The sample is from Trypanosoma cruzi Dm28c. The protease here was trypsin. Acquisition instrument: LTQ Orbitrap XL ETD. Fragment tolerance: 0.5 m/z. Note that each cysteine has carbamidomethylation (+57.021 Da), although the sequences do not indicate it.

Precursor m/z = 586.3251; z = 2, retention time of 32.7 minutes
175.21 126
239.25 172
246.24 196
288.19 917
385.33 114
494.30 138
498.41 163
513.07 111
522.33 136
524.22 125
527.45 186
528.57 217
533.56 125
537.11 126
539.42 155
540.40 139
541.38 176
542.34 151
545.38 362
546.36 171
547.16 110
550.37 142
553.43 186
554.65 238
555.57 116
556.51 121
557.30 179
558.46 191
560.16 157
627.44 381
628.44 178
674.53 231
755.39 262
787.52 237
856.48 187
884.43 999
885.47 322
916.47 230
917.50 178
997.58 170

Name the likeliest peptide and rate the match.
VRELEQELR [99%]

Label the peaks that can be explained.
175.21 (y1); 288.19 (y2); 545.38 (y4); 674.53 (y5); 787.52 (y6); 916.47 (y7); 537.11 (y8(2+)); 385.33 (b3); 498.41 (b4); 627.44 (b5); 755.39 (b6); 884.43 (b7); 997.58 (b8); 527.45 (y4-H2O); 239.25 (b2-NH3); 546.36 (y4+i); 628.44 (b5+i); 885.47 (b7+i)

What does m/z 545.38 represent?
m/z 545.38, ion y4, the last 4 residues (QELR), charge 1+.